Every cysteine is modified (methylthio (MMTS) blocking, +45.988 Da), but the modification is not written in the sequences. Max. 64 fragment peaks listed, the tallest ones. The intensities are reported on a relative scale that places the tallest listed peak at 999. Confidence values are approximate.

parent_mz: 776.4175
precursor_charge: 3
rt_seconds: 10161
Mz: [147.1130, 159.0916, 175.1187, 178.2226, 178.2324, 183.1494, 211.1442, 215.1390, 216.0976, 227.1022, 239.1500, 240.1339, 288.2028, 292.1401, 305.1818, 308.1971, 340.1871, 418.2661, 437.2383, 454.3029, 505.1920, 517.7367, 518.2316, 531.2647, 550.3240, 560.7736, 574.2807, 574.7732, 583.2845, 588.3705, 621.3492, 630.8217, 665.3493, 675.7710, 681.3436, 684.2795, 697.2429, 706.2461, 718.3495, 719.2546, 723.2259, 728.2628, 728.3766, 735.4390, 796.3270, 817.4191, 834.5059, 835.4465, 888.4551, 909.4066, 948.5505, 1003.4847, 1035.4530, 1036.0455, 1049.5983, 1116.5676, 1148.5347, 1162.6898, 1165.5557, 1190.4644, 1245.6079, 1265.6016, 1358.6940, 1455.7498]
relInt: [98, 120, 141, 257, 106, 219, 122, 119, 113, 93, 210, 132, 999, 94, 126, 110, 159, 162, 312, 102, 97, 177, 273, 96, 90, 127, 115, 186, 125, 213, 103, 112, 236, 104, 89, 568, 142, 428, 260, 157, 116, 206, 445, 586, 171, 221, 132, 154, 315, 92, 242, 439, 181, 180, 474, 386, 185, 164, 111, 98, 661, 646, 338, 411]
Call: QKPGHPEYDILTNVFAVLSAK
Chance of being right: 99%
Share of listed intensity explained: 32%
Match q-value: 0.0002
Species: Mus musculus
Measured neutral mass: 2326.231 Da
Order taken from the database: Q1-K2, P3-I10, A16-V17, S19-A20
Fragment assignments: 147.1130 is y1 | 239.1500 is b2-H2O | 240.1339 is b2-NH3 | 292.1401 is internal-PGH | 305.1818 is y3 | 418.2661 is y4 | 505.1920 is internal-PEYD | 517.7367 is b9-H2O++ | 518.2316 is b9-NH3++ | 531.2647 is b5-NH3 | 574.2807 is b10-H2O++ | 574.7732 is b10-NH3++ | 583.2845 is b10++ | 588.3705 is y6 | 630.8217 is b11-H2O++ | 681.3436 is b12-H2O++ | 735.4390 is y7 | 834.5059 is y8 | 948.5505 is y9 | 1035.4530 is b9-NH3 | 1036.0455 is y19++ | 1049.5983 is y10 | 1148.5347 is b10-NH3 | 1162.6898 is y11 | 1165.5557 is b10

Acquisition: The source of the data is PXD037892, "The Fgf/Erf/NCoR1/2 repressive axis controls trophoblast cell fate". The sample was taken from Mus musculus. Proteolytic enzyme: trypsin. The fragmentation method was HCD.